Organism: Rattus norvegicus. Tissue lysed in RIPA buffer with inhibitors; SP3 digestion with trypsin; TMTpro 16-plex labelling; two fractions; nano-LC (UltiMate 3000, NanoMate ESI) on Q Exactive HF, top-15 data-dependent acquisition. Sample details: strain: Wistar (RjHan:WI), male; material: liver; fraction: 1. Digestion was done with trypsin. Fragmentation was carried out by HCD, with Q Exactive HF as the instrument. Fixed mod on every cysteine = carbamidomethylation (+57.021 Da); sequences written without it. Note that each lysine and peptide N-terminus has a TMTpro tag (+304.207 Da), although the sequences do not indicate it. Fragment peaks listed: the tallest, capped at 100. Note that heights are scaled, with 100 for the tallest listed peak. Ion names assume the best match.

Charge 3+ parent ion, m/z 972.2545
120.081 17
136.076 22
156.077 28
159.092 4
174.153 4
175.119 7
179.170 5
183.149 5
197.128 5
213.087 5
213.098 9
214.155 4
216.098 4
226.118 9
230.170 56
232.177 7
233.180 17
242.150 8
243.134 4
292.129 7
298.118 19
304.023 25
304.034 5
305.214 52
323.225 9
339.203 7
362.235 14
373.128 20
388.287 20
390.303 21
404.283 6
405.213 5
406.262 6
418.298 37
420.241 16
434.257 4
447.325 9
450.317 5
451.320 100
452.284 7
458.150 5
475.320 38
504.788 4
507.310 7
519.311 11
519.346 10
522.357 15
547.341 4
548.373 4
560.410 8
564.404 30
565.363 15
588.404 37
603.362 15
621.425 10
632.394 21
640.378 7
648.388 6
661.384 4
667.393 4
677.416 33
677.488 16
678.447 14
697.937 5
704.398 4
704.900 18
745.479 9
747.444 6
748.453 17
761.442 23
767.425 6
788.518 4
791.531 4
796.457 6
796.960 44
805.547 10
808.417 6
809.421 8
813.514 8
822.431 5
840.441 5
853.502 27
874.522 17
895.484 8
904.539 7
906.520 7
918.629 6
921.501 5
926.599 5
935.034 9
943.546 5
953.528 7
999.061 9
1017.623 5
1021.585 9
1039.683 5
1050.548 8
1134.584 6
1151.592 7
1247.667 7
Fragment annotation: y1 +K (451.320), y2 +L (564.404), y3 +L (677.488), y4 +Q (805.547), y5 +I (918.629), b1 +L (418.298), b2 +E (547.341), b3 +N (661.384), b6++ +GKE (640.378), b7++ +E (704.900), b8++ +L (761.442), b9++ +A (796.960), b10++ +L (853.502), b11++ +Y (935.034), b12++ +Q (999.061), y4-NH3 (788.518), a1 (390.303), a2 (519.346), internal LYQ (405.213), Y immonium (136.076), cleaved tag (305.214)
Sequences that fit:
#1 LENGKEELALYQIQLLK | secure, 99%
Monoisotopic mass: 2913.7361 Da | Mass error: +1.9 ppm | Explained intensity: 36% | Observed mass: 2913.742 Da | Stretches of unproven order: G4-E6